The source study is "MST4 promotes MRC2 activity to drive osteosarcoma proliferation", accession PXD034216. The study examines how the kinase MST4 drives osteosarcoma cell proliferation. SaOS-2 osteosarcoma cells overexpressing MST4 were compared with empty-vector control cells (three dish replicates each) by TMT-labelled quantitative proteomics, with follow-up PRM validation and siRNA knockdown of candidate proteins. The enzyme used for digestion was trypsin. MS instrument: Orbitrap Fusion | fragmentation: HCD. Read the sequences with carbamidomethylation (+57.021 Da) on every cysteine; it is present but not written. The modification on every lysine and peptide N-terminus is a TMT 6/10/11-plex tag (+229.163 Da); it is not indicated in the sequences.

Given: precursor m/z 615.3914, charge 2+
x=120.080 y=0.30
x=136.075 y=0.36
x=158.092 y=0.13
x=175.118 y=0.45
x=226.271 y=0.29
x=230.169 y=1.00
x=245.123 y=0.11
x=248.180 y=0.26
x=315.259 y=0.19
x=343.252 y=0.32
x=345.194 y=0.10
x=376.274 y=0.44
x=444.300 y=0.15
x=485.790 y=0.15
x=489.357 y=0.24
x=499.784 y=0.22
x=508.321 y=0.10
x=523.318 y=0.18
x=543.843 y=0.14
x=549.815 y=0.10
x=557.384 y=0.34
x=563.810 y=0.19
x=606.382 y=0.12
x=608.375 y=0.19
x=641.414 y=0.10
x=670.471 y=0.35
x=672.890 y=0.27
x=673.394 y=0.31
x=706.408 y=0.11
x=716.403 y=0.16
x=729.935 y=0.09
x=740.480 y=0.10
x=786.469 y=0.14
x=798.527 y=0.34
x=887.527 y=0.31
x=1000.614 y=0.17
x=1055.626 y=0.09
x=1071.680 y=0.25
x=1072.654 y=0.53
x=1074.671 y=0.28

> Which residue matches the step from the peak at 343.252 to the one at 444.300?
The spacing comes out at 101.048. That corresponds to threonine (T), residue mass 101.048.

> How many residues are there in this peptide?
It has 9 residues.

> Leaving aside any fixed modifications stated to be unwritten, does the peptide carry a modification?
The answer is no.

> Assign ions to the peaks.
175.118 -> y1, 673.394 -> y6, 786.469 -> y7, 887.527 -> y8, 343.252 -> b1, 444.300 -> b2, 557.384 -> b3, 670.471 -> b4, 798.527 -> b5, 158.092 -> y1-NH3, 245.123 -> y2-NH3, 315.259 -> a1, 606.382 -> p-H2O^2, 230.169 -> tag ion

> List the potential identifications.
LTLLQVASR [confident, 99%]